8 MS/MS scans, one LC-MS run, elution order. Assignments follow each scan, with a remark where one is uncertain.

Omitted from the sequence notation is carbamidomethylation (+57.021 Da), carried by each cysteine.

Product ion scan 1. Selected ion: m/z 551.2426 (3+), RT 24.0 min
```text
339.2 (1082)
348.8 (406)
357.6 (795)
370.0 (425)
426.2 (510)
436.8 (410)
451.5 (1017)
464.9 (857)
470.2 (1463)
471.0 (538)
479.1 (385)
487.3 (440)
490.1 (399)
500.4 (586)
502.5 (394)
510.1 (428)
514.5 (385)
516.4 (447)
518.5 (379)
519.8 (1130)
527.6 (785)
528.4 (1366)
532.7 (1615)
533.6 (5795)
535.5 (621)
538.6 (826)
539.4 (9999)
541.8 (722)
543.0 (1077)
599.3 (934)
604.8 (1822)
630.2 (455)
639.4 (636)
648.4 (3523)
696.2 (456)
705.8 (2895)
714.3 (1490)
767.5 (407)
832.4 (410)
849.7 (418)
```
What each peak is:
* 470.2 = y4
* 599.3 = y5
* 714.3 = y6
* 604.8 = y11++
* 648.4 = y12++
* 339.2 = b3-H2O
* 471.0 = y4 M+1
Likeliest peptide: ELNSNHDGADETSEK(+6.02)
Confidence in the match: high, 85%
Not ruled out: none
Elemental formula: C58[13C]6H100N20O31; Mass error: -0.3 ppm; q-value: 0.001; Source protein: Isoform 2 of Protein SET (SET, Q01105-2)

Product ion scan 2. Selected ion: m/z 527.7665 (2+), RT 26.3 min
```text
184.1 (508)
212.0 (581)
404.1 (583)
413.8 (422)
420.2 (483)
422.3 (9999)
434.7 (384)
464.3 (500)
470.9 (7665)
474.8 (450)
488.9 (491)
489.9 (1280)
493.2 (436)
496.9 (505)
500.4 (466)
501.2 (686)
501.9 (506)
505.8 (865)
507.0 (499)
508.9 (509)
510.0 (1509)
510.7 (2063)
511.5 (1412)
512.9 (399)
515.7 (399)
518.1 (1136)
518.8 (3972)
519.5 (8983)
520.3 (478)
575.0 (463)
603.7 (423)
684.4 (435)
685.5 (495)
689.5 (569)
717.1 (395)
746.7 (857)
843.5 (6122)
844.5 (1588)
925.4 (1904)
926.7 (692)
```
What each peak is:
* 689.5 = y6
* 746.7 = y7
* 843.5 = y8
* 422.3 = y8++
* 470.9 = y9++
* 212.0 = b2
* 420.2 = b5-NH3
* 184.1 = a2
* 518.8 = precursor-H2O++
* 844.5 = y8 M+1
Likeliest peptide: NPPGASTYNK(+6.02)
Confidence in the match: moderate, 65%
Not ruled out: none

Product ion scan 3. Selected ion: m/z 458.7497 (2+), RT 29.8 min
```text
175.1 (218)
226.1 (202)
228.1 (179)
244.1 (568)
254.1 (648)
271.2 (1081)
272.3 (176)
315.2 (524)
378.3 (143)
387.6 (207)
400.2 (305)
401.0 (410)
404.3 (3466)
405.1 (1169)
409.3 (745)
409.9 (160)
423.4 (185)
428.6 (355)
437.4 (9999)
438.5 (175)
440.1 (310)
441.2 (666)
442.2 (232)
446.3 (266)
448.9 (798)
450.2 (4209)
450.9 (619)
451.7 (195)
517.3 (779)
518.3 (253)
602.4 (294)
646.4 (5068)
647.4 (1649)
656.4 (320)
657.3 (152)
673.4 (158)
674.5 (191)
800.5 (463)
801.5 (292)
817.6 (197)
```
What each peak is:
* 244.1 = y2
* 315.2 = y3
* 446.3 = y4
* 517.3 = y5
* 646.4 = y6
* 409.3 = y7++
* 271.2 = b2
* 400.2 = b3
* 602.4 = b5
* 673.4 = b6
* 800.5 = y7-NH3
* 254.1 = b2-NH3
* 656.4 = b6-NH3
* 450.2 = precursor-H2O++
* 518.3 = y5 M+1
* 647.4 = y6 M+1
* 657.3 = b6-NH3 M+1
* 801.5 = y7-NH3 M+1
Likeliest peptide: VK(+43.01)EAMAPK
Confidence in the match: high, 90%
Not ruled out: none
Elemental formula: C39H69N11O12S; Mass error: +0.1 ppm; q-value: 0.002; Source protein: Beta-casein (CSN2, P02666)

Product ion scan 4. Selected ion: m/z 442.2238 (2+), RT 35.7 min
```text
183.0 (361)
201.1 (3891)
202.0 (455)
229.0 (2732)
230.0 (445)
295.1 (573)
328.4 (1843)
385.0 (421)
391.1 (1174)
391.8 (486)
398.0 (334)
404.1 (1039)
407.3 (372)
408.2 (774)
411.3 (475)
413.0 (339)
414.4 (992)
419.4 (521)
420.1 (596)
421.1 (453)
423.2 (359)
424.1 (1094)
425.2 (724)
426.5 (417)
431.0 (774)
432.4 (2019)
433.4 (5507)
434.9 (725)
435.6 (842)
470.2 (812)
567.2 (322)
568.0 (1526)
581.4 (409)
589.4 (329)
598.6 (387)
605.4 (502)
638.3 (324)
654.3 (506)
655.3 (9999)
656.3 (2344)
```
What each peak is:
* 295.1 = y2
* 408.2 = y3
* 655.3 = y5
* 328.4 = y5++
* 229.0 = b2
* 391.1 = y3-NH3
* 638.3 = y5-NH3
* 201.1 = a2
* 433.4 = precursor-H2O++
* 656.3 = y5 M+1
Likeliest peptide: DISCLNR(+6.02)
Confidence in the match: very high, 99%
Not ruled out: none
Elemental formula: C28[13C]6H60N12O13S; Mass error: +0.6 ppm; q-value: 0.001; Source protein: Mitochondrial import inner membrane translocase subunit TIM50 (TIMM50, Q3ZCQ8)

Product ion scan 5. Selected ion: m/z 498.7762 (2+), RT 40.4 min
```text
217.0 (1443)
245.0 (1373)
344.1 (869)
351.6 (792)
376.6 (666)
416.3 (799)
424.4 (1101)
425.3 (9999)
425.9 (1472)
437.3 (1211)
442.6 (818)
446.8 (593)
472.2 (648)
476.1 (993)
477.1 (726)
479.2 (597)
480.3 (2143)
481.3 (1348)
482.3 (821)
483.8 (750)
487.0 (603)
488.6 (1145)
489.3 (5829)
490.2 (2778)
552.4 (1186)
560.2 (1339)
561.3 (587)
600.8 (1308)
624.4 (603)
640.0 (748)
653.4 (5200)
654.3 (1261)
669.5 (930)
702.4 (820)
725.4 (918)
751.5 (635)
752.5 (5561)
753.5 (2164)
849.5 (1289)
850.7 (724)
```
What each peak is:
* 437.3 = y4
* 552.4 = y5
* 653.4 = y6
* 752.5 = y7
* 849.5 = y8
* 425.3 = y8++
* 245.0 = b2
* 344.1 = b3
* 560.2 = b5
* 416.3 = y8-H2O++
* 217.0 = a2
* 702.4 = a7
* 489.3 = precursor-H2O++
* 561.3 = b5 M+1
* 654.3 = y6 M+1
* 753.5 = y7 M+1
* 850.7 = y8 M+1
Likeliest peptide: FPVTDAVNK(+6.02)
Confidence in the match: very high, 99%
Not ruled out: none
Elemental formula: C39[13C]6H71N11O14; Mass error: -0.5 ppm; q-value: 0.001; Source protein: Plectin (PLEC, Q15149)

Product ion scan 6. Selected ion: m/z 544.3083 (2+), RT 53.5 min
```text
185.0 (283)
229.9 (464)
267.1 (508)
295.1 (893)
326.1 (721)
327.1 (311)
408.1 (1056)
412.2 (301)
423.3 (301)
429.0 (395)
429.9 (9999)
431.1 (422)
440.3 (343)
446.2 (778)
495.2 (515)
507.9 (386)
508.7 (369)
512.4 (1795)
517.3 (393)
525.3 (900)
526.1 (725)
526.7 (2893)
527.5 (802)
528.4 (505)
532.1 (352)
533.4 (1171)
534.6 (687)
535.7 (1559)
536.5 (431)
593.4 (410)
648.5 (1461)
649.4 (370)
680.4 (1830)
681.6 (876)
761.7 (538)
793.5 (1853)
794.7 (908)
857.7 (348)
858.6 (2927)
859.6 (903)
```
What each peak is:
* 533.4 = y5
* 648.5 = y6
* 858.6 = y8
* 429.9 = y8++
* 440.3 = b4
* 423.3 = b4-NH3
* 412.2 = a4
* 535.7 = precursor-H2O++
* 649.4 = y6 M+1
* 859.6 = y8 M+1
Likeliest peptide: DNPLDPVLAK(+6.02)
Confidence in the match: moderate, 65%
Not ruled out: none

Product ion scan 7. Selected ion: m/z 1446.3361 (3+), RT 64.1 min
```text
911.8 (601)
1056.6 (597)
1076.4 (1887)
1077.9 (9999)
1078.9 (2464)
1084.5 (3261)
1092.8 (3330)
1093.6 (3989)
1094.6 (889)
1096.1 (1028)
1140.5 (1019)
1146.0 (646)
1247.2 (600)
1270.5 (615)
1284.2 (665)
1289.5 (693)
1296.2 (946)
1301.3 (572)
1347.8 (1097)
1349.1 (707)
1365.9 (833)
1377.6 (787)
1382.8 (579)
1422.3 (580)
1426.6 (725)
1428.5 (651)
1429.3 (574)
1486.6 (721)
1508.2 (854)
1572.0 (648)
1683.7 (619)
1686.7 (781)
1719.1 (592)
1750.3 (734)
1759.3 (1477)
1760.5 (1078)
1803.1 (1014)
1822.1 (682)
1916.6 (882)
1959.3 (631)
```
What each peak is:
* 1093.6 = y30+++
* 1760.5 = y32++
* 1426.6 = b27++
Likeliest peptide: KLPGSDSENEELLNGHASDSENEDVGKHPASDSEIEELQK as its M+3 isotope
Confidence in the match: low, 60%
Not ruled out: none

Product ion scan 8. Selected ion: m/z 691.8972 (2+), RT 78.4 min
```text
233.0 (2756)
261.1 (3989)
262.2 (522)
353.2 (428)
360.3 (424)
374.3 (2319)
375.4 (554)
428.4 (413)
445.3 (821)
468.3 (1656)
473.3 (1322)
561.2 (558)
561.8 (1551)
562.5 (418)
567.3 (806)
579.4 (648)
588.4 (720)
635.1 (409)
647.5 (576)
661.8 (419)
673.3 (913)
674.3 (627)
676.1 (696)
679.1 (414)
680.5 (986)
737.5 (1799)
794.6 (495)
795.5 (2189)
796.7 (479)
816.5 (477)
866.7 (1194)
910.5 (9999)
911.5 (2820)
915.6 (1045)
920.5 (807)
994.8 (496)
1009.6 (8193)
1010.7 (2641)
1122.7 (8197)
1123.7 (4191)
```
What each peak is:
* 353.2 = y3
* 468.3 = y4
* 567.3 = y5
* 680.5 = y6
* 795.5 = y7
* 910.5 = y8
* 1009.6 = y9
* 1122.7 = y10
* 561.8 = y10++
* 261.1 = b2
* 374.3 = b3
* 473.3 = b4
* 588.4 = b5
* 816.5 = b7
* 915.6 = b8
* 445.3 = a4
* 375.4 = b3 M+1
* 796.7 = y7 M+1
* 911.5 = y8 M+1
* 1010.7 = y9 M+1
* 1123.7 = y10 M+1
Likeliest peptide: LFLVDDLVDSLK(+6.02)
Confidence in the match: very high, 99%
Not ruled out: none
Elemental formula: C58[13C]6H105N13O20; Mass error: -0.1 ppm; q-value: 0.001; Source protein: Reticulon-4 (RTN4, Q9NQC3)

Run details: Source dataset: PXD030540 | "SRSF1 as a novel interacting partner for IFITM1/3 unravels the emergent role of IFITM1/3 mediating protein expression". Sample: Homo sapiens. The study looks for protein interaction partners of IFITM1 in SiHa cervical cancer cells, to explain how IFITM1/3 support interferon gamma induced synthesis of proteins such as HLA-B. SBP-tagged IFITM1 or empty SBP vector was expressed in SILAC light or heavy labelled cells, and streptavidin pull-downs at 24 h and 48 h after transfection were mixed and analysed by LC-MS/MS. Streptavidin pull-down of SBP-IFITM1 or empty SBP vector from SILAC-labelled SiHa cells; light and heavy eluates mixed; FASP trypsin digestion; C18 desalting; nano-LC C18 (50 cm) Orbitrap Elite Top20 DDA. Sample conditions: strain: SiHa; material: cell lysate streptavidin pull-down eluate; time: 24 h after transfection; extract: streptavidin affinity purification; silac mix: SBP-IFITM1 pull-down vs SBP-empty vector pull-down. The sample was digested using trypsin. Instrument: LTQ Orbitrap Elite, CID. Fragment m/z values are accurate only to about 0.5.